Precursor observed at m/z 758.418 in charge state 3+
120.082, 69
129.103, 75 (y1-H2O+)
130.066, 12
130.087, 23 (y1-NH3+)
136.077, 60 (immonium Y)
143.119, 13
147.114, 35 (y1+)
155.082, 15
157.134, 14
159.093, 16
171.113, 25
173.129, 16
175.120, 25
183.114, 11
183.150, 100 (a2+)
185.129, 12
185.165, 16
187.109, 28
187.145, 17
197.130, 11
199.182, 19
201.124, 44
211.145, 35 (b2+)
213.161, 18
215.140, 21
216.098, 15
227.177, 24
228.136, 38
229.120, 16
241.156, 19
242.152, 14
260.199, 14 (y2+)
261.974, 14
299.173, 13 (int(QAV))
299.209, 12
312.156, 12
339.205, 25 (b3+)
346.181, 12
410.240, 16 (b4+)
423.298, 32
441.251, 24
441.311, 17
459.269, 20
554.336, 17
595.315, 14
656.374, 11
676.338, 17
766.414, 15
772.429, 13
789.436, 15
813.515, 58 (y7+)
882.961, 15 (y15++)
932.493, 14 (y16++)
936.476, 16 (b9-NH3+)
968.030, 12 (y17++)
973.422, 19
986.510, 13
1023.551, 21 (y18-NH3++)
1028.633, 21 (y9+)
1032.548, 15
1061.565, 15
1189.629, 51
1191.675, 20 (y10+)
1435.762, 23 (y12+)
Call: PIQAVETVDEYSKPLIETLK
How sure: 99%
Mods: none
Molecular formula: C103H169N23O34
Monoisotopic mass: 2272.2202 Da
Bonds covered: 10 of 19
Measured neutral mass: 2272.232 Da
Order not fixed by the main ion series: P1-I2, E6-V8, D9-E10, S12-K13, P14-T18

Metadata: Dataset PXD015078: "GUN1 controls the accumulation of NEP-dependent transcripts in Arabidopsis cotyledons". Sampled organism(s): Arabidopsis thaliana. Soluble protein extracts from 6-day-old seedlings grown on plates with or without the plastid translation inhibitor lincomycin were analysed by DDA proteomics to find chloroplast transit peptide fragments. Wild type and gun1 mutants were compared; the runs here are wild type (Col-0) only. Recorded for this sample: strain: Col-0; genotype: wild type; material: seedlings (cotyledons); treatment: lincomycin; time: 6 days after sowing; extract: soluble protein fraction. The enzyme used for digestion was trypsin. Measured on Q Exactive.